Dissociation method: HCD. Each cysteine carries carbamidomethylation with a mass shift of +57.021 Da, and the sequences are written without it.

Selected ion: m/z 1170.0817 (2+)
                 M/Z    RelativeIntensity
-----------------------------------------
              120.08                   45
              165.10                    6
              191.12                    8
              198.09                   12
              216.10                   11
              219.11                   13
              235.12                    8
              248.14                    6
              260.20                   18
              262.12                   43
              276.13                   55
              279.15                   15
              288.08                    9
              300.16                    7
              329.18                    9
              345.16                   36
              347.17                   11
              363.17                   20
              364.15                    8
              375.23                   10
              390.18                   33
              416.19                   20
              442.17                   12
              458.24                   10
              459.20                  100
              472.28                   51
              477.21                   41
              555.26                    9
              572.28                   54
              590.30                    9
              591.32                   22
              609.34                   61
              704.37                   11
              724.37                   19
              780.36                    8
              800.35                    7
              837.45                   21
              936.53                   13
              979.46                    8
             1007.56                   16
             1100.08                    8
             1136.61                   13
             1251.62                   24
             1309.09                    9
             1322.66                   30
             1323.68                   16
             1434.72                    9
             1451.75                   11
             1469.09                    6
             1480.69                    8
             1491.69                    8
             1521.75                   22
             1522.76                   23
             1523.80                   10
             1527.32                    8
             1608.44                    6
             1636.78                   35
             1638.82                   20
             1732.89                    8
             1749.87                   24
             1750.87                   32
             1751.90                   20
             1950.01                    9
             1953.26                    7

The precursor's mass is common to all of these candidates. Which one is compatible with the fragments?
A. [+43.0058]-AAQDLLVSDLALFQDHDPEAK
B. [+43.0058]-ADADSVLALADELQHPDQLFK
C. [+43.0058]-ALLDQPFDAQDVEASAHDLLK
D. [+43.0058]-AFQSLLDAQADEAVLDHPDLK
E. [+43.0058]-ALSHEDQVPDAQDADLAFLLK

Candidate D, [+43.0058]-AFQSLLDAQADEAVLDHPDLK.

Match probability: 0.99
Labelled peaks: [(120.08, "Imm-F"), (198.09, "int(QS-H2O)"), (216.10, "int(QS)"), (235.12, "int(HP)"), (248.14, "int(FQ-CO)"), (260.20, "y(2)"), (262.12, "b(2)"), (276.13, "int(FQ)"), (300.16, "int(LDA)"), (329.18, "int(QSL)"), (345.16, "int(FQS-H2O)"), (363.17, "int(FQS)"), (375.23, "y(3)"), (390.18, "b(3)"), (459.20, "b(4)-H2O"), (472.28, "y(4)"), (477.21, "b(4)"), (572.28, "b(5)-H2O"), (590.30, "b(5)"), (591.32, "y(5)-H2O"), (609.34, "y(5)"), (724.37, "y(6)"), (837.45, "y(7)"), (936.53, "y(8)"), (1007.56, "y(9)"), (1136.61, "y(10)"), (1251.62, "y(11)"), (1322.66, "y(12)"), (1521.75, "y(14)"), (1522.76, "y(14) M+1"), (1636.78, "y(15)"), (1749.87, "y(16)"), (1750.87, "y(16) M+1"), (1950.01, "y(18)")]